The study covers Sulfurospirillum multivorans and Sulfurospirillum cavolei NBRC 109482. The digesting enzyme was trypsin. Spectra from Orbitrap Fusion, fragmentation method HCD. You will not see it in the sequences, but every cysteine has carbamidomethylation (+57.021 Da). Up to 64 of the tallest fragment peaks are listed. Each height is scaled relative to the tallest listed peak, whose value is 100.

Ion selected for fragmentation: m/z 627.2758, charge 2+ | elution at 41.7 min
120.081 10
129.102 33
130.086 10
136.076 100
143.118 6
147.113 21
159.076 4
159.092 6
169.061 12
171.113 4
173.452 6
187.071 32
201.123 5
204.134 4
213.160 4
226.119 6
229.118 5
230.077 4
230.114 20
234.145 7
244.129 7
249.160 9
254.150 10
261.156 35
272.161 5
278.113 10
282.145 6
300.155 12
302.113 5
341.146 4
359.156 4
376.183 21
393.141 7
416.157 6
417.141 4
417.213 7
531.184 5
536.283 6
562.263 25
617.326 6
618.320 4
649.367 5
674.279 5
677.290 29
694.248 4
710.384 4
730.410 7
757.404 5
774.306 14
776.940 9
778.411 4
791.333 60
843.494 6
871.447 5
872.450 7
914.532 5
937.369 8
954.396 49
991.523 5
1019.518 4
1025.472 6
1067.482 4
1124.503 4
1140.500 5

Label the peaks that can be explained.
129.102 (y1-18), 130.086 (y1-17), 136.076 (imm(Y)), 143.118 (GL-28 internal), 147.113 (y1), 159.076 (a2), 159.092 (imm(W)), 169.061 (b2-18), 171.113 (GL internal), 187.071 (b2), 230.077 (ND internal), 244.129 (y2-17), 261.156 (y2), 272.161 (a3), 278.113 (YN internal), 282.145 (b3-18), 300.155 (b3), 302.113 (DW internal), 359.156 (y3-17), 376.183 (y3), 393.141 (YND internal), 416.157 (NDW internal), 417.141 (DWD internal), 531.184 (NDWD internal), 562.263 (y4), 674.279 (b6-18), 677.290 (y5), 774.306 (y6-17), 791.333 (y6), 937.369 (y7-17), 954.396 (y7), 1067.482 (y8), 1124.503 (y9)

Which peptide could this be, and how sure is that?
{"EGLYNDWDNK": "almost certain, 99%"}
Further peaks fit a co-eluting peptide: IDSCELGQFGK/2 at m/z 627.29, with 204.134 (y2), 229.118 (b2), 536.283 (y5), 649.367 (y6), 778.411 (y7), 1025.472 (y9), 1140.500 (y10)